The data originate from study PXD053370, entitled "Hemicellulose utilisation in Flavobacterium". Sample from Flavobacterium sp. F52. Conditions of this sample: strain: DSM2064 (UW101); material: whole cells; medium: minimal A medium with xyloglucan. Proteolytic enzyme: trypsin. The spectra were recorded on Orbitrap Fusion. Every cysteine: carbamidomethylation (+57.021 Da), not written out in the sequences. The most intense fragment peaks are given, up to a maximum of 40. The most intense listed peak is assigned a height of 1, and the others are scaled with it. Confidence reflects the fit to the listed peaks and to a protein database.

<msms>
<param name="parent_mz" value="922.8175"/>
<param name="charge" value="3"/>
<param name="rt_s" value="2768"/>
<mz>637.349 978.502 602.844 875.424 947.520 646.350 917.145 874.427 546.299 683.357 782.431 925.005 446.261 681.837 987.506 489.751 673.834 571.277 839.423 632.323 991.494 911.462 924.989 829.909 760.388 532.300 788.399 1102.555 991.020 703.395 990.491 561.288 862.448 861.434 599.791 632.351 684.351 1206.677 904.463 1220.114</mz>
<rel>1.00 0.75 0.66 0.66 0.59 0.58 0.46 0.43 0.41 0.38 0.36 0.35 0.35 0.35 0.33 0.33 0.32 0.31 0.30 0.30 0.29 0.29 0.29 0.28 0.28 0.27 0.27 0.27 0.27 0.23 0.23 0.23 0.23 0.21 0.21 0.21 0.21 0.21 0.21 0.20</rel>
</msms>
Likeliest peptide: NAVAEHSLGVILSLFNNLNQADAEVK - 90%
Mods: none
Molecular formula: C121H196N34O40
Cleavages seen: 11 of 25
Stretches of unproven order: N1-V10, F15-N17, A23-K26
Peak assignments: 446.26 y4, 489.75 b10++, 546.30 b11++, 561.29 y5, 599.79 y11-NH3++, 602.84 b12++, 632.32 y6, 637.35 b13-H2O++, 646.35 b13++, 681.84 y12++, 760.39 y7, 829.91 y15-NH3++, 861.43 b9-H2O, 874.43 y8, 917.15 precursor-NH3+++, 978.50 b10, 987.51 y9